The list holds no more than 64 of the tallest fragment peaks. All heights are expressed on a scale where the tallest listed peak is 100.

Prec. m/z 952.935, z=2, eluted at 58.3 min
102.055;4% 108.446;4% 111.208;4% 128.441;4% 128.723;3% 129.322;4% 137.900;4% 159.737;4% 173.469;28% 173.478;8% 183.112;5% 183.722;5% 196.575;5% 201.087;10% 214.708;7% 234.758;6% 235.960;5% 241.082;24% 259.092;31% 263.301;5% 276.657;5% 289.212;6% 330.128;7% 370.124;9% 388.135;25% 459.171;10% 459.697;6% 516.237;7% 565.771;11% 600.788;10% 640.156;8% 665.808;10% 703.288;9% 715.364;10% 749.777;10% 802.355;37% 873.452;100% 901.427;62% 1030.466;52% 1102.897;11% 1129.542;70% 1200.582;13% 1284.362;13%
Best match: ADGSEDKVVEVAEEEEVA 90%
Matched intensity: 46%
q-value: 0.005
Protein match: Amyloid-beta precursor protein (APP, P05067)
Location: 218-235
Observed mass: 1903.855 Da
Order not shown by the fragments: A1-K7, E13-A18
Explained peaks:
m/z 703.29: b7
m/z 802.36: b8
m/z 901.43: b9
m/z 1030.47: b10
m/z 1129.54: b11
m/z 1200.58: b12
m/z 600.79: b12^2+
m/z 330.13: int AEE
m/z 370.12: int EEE-H2O
m/z 388.14: int EEE
m/z 459.17: int AEEE
m/z 102.06: imm(E)

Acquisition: Derived from Homo sapiens. Sample details: material: B lymphoblastoid cells (EBV-transformed), HLA-DQ8 immunopurified peptides; extract: anti-HLA-DQ immunoaffinity, acid elution. No enzymatic digestion preceded the measurement of these peptides. The mass spectrometer was Orbitrap Fusion.